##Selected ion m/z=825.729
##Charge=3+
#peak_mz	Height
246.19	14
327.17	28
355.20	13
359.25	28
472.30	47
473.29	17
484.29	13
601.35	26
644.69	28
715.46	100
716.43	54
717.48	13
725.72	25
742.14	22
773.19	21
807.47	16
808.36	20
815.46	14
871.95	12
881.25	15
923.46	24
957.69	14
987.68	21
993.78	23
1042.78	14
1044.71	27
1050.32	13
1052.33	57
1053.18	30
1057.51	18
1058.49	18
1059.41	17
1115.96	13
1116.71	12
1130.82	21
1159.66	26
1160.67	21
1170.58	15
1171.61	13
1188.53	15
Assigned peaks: 246.19 -> y2 +AR, 359.25 -> y3 +L, 472.30 -> y4 +I, 601.35 -> y5 +E, 715.46 -> y6 +N, 957.69 -> y8 +EI, 1044.71 -> y9 +S, 1159.66 -> y10 +D, 644.69 -> y11^2+ +K, 923.46 -> y15^2+, 987.68 -> y16^2+ +E, 1052.33 -> y17^2+ +E, 1188.53 -> b10, 881.25 -> b15^2+, 1115.96 -> b19^2+, 355.20 -> b4-H2O, 484.29 -> b5-H2O, 1057.51 -> b9-H2O, 815.46 -> b14-H2O^2+, 871.95 -> b15-H2O^2+, 473.29 -> y4 M+1, 1160.67 -> y10 M+1
Best candidate: ESGVEEEE[Carbamidomethyl]ELKDSEINEILAR
Confidence: very low, 25%
Also possible: ESGVEEEEE[Carbamidomethyl]LKDSEINEILAR [very low, 25%]; ESGVEEE[Carbamidomethyl]EELKDSEINEILAR [very low, 15%]; ESGVEE[Carbamidomethyl]EEELKDSEINEILAR [very low, 10%]

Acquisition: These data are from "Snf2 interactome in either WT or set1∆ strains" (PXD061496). The sample was prepared from Saccharomyces cerevisiae. Sample details: material: Snf2-GFP affinity purification; extract: GFP nanobody pull-down, in-gel trypsin digest. Cleavage enzyme: trypsin. MS/MS acquired on Orbitrap Fusion. MS2 resolution: low (0.5 m/z tolerance).